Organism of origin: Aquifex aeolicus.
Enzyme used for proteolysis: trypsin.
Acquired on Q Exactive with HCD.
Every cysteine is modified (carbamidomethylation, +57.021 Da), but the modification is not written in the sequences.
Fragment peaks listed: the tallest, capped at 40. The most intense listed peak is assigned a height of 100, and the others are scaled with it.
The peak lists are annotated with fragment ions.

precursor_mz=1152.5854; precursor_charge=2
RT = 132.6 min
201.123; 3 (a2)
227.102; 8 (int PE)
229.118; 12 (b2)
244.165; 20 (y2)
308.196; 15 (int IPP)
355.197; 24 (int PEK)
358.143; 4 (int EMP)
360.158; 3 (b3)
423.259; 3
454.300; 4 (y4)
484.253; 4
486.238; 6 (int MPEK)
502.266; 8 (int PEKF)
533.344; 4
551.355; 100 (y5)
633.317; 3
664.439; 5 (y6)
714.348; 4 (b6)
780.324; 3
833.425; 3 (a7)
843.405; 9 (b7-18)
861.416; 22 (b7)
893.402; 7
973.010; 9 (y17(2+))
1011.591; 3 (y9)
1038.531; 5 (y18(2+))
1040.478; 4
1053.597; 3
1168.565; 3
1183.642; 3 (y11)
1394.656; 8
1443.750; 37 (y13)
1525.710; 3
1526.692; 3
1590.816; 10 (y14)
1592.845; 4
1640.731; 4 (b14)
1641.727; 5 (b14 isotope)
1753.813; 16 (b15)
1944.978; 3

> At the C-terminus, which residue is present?
Lysine, symbol K.

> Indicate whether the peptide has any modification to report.
The answer is no.

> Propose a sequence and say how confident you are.
VEMPEKFPYGDEAFIPPLPK
Confidence in the match: secure

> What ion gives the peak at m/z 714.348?
The peak at m/z 714.348 is assigned to b6, which represents the first 6 residues (VEMPEK), charge 1+.

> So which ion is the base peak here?
Peak at m/z 551.355, assigned y5: the last 5 residues (PPLPK), charge 1+.

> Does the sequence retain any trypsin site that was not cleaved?
After K6; 1 in total.